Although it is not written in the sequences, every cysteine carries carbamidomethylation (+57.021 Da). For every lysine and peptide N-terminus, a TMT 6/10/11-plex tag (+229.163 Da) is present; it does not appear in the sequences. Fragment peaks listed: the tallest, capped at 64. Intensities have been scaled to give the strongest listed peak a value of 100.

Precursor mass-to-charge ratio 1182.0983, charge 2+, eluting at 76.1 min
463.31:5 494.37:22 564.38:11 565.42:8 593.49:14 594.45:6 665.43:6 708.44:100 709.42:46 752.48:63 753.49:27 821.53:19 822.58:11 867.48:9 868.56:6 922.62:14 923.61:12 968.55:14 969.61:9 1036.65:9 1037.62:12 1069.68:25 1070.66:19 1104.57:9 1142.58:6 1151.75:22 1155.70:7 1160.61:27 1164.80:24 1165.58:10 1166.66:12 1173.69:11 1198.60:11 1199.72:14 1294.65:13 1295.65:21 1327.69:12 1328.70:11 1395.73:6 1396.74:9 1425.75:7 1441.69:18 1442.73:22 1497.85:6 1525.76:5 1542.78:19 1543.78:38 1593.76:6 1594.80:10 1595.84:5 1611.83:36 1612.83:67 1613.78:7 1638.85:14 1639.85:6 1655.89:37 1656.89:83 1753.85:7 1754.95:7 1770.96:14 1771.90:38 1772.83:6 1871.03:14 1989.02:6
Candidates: {"TYVDLTNEETTDSTTSK": "almost certain"}
Theoretical neutral mass: 2362.1793 Da; Intensity explained: 61%; Protein: Tyrosyl-DNA phosphodiesterase 2 (TDP2, O95551); Position in protein: 83-99; Organism: Homo sapiens; Residues the ladder does not order: T1-Y2, S16-K17
Fragment ions:
463.31  y2
564.38  y3
665.43  y4
752.48  y5
867.48  y6
968.55  y7
1069.68  y8
1198.60  y9
1327.69  y10
1441.69  y11
1542.78  y12
1655.89  y13
1770.96  y14
494.37  b2
593.49  b3
708.44  b4
821.53  b5
922.62  b6
1036.65  b7
1294.65  b9
1395.73  b10
1611.83  b12
1525.76  y12-NH3
1638.85  y13-NH3
1753.85  y14-NH3
1593.76  b12-H2O
1594.80  b12-NH3
1771.90  a14
594.45  b3 isotope
709.42  b4 isotope
753.49  y5 isotope
822.58  b5 isotope
868.56  y6 isotope
969.61  y7 isotope
1070.66  y8 isotope
1328.70  y10 isotope
1595.84  b12-NH3 isotope
1639.85  y13-NH3 isotope
1754.95  y14-NH3 isotope

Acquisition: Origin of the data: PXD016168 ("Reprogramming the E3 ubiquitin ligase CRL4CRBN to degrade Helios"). Sample: Homo sapiens. Sample details: run type: fraction series; strain: Jurkat; material: cells; health: T-cell acute lymphoblastic leukemia cell line; time: 4 hours; tmt channels: vehicle (DMSO) x3, ALV1 1 µM, ALV2 1 µM; fraction: 22. Digest: trypsin. Instrument and fragmentation method: Orbitrap Fusion Lumos, CID. Fragment tolerance: 0.5 m/z.